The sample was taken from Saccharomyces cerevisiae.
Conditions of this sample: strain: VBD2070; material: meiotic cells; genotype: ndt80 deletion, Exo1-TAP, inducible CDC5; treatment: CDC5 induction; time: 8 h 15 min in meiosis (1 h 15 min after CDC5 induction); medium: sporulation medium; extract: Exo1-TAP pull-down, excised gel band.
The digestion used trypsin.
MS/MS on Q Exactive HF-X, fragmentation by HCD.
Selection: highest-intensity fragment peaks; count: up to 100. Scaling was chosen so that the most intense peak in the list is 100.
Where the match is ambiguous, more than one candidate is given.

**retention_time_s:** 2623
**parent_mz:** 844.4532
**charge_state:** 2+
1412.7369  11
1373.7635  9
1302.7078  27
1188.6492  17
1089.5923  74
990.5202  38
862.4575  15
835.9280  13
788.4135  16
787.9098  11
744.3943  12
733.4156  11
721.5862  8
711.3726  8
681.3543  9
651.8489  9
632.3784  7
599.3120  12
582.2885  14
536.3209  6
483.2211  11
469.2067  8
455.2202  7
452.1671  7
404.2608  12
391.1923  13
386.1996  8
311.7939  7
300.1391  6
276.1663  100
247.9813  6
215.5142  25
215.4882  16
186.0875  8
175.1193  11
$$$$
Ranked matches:
1. LSNANVVQETLKDTR - 99%
Precursor error: +1.1 ppm
Intensity explained: 80%
Cleavages seen: 13 of 14
Organism: Saccharomyces cerevisiae
Annotated peaks: y1 at 175.1193 | internal-NA at 186.0875 | y2 at 276.1663 | b4 at 386.1996 | y3 at 391.1923 | b5-NH3 at 483.2211 | b6-NH3 at 582.2885 | b6 at 599.3120 | y5 at 632.3784 | y11²⁺ at 651.8489 | b7-NH3 at 681.3543 | y6 at 733.4156 | y13²⁺ at 744.3943 | y14²⁺ at 787.9098 | y14²⁺ iso1 at 788.4135 | precursor-NH3²⁺ at 835.9280 | y7 at 862.4575 | y8 at 990.5202 | y9 at 1089.5923 | y10 at 1188.6492 | y11 at 1302.7078 | y12 at 1373.7635 | b13 at 1412.7369